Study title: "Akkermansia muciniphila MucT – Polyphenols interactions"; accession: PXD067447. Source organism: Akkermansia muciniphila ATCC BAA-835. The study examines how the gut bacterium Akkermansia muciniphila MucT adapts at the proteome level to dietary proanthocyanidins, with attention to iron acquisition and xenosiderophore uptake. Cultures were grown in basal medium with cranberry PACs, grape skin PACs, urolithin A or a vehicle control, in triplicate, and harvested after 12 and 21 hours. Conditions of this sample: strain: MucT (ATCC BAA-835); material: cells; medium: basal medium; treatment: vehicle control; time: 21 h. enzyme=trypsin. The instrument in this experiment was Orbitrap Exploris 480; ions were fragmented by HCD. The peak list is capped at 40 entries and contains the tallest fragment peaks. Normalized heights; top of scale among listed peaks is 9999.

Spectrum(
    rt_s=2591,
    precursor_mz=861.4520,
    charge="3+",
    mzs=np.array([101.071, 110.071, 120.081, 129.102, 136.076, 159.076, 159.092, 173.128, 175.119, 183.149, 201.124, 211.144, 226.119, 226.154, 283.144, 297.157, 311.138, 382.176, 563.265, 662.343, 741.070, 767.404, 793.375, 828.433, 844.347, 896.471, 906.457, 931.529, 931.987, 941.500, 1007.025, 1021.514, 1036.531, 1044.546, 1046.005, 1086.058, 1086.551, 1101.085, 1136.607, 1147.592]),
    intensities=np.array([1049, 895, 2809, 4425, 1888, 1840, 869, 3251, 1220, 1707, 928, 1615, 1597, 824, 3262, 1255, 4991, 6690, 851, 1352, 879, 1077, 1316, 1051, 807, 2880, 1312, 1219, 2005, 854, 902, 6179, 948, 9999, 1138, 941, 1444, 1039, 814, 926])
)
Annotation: y18^2+ = 1044.546 | b3 = 382.176 | b2 = 311.138 | a2 = 283.144 | y15^2+ = 896.471 | imm(F) = 120.081 | y16^2+ = 931.987 | imm(Y) = 136.076 | internal LP-CO = 183.149 | internal LP = 211.144 | internal PQ = 226.119 | y7 = 793.375 | y8 = 906.457 | internal PQA = 297.157 | y1 = 175.119 | imm(Q) = 101.071 | y19^2+ = 1101.085 | y10 = 1147.592 | y5 = 563.265 | y20^2+ = 1136.607
Rank 1: FYALPQAPQQYKQLLMVAGMER - fairly high, 90%
PTMs: none
Theoretical neutral mass: 2581.3185 Da
Precursor error: +6.1 ppm
Matched intensity: 61%
Bonds covered: 10 of 21
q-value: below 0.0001
From protein: Aspartate--tRNA(Asp/Asn) ligase (aspS, B2UKU7)
Taxon: Akkermansia muciniphila